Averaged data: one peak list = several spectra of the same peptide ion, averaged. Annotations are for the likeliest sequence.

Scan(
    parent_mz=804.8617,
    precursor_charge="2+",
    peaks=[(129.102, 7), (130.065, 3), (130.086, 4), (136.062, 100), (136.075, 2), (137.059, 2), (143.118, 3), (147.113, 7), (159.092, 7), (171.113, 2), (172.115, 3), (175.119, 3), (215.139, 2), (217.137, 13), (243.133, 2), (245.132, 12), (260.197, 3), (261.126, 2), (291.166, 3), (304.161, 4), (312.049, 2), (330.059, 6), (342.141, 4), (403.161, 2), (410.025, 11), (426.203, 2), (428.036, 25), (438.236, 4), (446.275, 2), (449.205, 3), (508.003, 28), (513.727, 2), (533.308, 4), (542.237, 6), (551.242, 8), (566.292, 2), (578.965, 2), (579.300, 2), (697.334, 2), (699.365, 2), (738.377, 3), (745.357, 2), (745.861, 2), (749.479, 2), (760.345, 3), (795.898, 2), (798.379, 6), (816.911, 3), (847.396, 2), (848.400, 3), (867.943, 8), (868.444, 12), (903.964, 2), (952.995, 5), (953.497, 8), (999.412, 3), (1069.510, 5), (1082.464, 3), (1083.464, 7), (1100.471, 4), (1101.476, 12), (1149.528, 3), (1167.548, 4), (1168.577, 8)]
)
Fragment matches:
147.11  y(1) +K
291.17  y(3) +GS
438.24  y(4) +F
566.29  y(5) +Q
697.33  y(6) +M
798.38  y(7) +T
245.13  b(2) +ML
129.10  y(1)-H2O
130.09  y(1)-NH3
1167.55  y(11)-H3PO4
217.14  a(2)
First choice: MLVS[Phospho]SNVTMQFGSK (0.50) / MLVSS[Phospho]NVTMQFGSK (0.40)
Same sequence; the site is what is uncertain.
Organism: Escherichia coli

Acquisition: The sample was sourced from Escherichia coli. The method of fragmentation was HCD.